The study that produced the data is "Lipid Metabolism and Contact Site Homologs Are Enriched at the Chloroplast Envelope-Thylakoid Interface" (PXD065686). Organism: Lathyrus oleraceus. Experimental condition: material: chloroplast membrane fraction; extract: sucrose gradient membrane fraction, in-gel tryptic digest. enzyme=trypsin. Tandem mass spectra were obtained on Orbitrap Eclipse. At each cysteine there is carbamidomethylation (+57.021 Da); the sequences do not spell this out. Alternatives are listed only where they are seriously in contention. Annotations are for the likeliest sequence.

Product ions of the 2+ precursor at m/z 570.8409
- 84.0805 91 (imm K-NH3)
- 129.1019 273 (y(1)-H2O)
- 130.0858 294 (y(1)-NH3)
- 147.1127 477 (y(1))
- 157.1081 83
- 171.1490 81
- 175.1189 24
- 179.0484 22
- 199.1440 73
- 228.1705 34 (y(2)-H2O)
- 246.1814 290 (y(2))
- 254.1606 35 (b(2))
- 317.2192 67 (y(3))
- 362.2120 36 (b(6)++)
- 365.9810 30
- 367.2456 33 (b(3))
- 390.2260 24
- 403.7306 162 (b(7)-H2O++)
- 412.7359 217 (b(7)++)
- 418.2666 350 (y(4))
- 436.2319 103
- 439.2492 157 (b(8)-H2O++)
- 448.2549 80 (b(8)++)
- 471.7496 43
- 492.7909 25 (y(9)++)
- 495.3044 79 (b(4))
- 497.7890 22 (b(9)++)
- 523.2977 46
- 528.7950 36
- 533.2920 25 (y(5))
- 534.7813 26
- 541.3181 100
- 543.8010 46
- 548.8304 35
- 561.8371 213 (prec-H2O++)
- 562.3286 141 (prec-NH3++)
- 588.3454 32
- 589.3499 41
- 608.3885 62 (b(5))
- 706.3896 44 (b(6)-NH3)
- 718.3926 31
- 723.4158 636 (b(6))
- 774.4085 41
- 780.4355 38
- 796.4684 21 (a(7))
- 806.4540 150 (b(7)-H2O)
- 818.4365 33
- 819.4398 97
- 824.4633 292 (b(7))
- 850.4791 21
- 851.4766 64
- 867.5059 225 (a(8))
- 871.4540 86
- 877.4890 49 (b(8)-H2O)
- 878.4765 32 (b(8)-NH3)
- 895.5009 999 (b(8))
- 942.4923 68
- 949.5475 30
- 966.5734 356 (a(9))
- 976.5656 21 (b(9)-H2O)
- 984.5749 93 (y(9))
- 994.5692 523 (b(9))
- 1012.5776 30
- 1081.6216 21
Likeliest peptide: RPIQLDTAVK
ID confidence: confident, 99%
Molecular formula: C50H89N15O15 | Calculated mass: 1139.6663 Da | Precursor error: +0.9 ppm | Share of listed intensity explained: 82%